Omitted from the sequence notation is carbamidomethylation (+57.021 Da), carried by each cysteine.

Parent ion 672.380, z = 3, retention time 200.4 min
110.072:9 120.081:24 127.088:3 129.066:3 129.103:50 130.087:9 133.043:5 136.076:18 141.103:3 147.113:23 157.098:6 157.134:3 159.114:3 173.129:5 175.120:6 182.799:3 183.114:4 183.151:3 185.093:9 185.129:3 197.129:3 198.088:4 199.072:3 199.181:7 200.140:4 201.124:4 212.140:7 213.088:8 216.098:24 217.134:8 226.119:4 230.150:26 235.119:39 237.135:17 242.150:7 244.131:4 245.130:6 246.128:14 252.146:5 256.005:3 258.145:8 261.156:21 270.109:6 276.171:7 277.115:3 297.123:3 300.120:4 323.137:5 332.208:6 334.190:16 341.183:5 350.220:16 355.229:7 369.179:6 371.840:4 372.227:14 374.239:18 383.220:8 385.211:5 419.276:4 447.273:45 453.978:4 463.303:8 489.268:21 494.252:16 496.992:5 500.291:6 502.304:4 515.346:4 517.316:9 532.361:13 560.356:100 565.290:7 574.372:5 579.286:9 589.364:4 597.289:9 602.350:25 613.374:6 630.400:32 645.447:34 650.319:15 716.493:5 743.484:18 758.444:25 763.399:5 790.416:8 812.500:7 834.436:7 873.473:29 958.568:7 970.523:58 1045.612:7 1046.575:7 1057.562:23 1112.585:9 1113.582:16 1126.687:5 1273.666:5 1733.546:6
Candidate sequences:
#1 KFIQLLSQSPDGVLDLNK 0.99
Molecular formula: C91H151N23O28; Cleavages seen: 13 of 17; Protein match: Transcription factor E2F3 (E2F3, O00716); Residues: 189-206; Organism: Homo sapiens; Neutral mass: 2014.118 Da
Identified fragments: 970.523: y9; 129.103: y1-H2O; 630.400: b5; 873.473: y8; 602.350: y5; 758.444: y7; 120.081: immonium F; 147.113: y1; 1057.562: y10; 261.156: y2; 489.268: y4; 743.484: b6; 374.239: y3; 372.227: b3-NH3; 597.289: int(PDGVLD); 130.087: y1-NH3; 517.316: b4; 276.171: b2; 812.500: b7-H2O; 958.568: b8; 1045.612: b9; 369.179: int(PDGV); 500.291: b4-NH3; 613.374: b5-NH3; 270.109: int(PDG); 385.211: int(DGVL); 300.120: int(SPD); 502.304: int(FIQL); 244.131: y2-NH3

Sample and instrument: The origin of the sample is Homo sapiens. Sample details: strain: HEK293T; material: cells; method: Q Exactive, data-dependent MS/MS. Proteins were subjected to digestion with trypsin. Fragmentation: HCD.